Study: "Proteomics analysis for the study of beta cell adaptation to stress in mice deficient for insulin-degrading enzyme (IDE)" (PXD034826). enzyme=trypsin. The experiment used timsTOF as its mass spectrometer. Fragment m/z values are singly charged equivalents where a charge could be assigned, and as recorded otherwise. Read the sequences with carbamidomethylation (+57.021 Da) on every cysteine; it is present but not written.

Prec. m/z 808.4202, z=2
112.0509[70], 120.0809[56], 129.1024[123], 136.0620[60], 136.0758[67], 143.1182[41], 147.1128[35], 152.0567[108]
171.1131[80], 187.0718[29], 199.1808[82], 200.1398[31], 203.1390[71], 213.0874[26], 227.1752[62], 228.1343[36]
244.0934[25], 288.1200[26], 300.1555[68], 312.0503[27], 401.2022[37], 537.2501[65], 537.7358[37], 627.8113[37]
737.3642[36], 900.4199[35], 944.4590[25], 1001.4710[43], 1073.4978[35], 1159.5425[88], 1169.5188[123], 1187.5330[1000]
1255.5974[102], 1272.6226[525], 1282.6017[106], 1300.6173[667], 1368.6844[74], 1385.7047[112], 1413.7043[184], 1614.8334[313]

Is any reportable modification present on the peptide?
No, none.

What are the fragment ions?
203.1390  y2
171.1131  b2
300.1555  b3
401.2022  b4
1073.4978  b9
537.2501  b9^2
1187.5330  b10
1300.6173  b11
1413.7043  b12
1169.5188  b10-H2O
1282.6017  b11-H2O
143.1182  a2
1159.5425  a10
1272.6226  a11
1385.7047  a12
187.0718  int GE
199.1808  int II-CO
200.1398  int NI-CO
227.1752  int II
228.1343  int NI
244.0934  int EN
288.1200  int GET
136.0758  imm. Y

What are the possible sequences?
{"LGETYKDHENIIIA": "99%"}

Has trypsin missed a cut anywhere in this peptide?
Cleavage did not occur after K6; the total is 1.

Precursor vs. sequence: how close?
Compared with the calculated m/z (808.4199), the error amounts to +0.3 ppm.

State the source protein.
Protein disulfide-isomerase (P4hb, P09103), residues 412 to 425.

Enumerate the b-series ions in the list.
b2, b3, b4, b9, b10, b11 and b12.